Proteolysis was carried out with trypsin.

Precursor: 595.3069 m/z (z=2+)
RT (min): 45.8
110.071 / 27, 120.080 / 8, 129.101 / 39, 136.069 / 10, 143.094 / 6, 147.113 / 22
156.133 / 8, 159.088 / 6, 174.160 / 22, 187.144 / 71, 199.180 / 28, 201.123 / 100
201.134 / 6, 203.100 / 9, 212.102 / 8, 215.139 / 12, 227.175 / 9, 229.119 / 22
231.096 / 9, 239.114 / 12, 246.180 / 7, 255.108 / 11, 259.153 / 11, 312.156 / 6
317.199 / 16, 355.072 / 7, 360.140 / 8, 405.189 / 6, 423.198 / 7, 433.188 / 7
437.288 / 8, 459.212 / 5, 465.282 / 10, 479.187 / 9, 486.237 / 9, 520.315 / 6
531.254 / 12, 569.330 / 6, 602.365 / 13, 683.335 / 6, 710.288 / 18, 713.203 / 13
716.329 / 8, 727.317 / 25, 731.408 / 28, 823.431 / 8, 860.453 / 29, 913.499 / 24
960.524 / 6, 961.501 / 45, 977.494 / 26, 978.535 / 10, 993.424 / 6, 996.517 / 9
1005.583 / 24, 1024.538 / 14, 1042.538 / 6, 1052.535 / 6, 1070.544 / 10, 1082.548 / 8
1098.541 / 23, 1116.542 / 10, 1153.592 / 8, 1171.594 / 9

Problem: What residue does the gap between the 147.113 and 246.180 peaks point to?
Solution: The spacing of 99.067 matches valine (V), whose residue mass is 99.068.

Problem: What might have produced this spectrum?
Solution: {"DLTEEVWAVK": 0.99}

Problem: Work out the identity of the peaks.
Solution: 129.101 [y1-18], 147.113 [y1], 201.123 [a2], 229.119 [b2], 246.180 [y2], 312.156 [b3-18], 360.140 [internal-TEE], 459.212 [b4], 486.237 [internal-EVWA], 602.365 [y5], 731.408 [y6], 860.453 [y7], 961.501 [y8]

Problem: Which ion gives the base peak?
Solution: The ion at m/z 201.123 is a2, corresponding to the first 2 residues (DL), charge 1+, minus CO.

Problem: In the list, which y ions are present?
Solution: y1, y2, y5, y6, y7 and y8.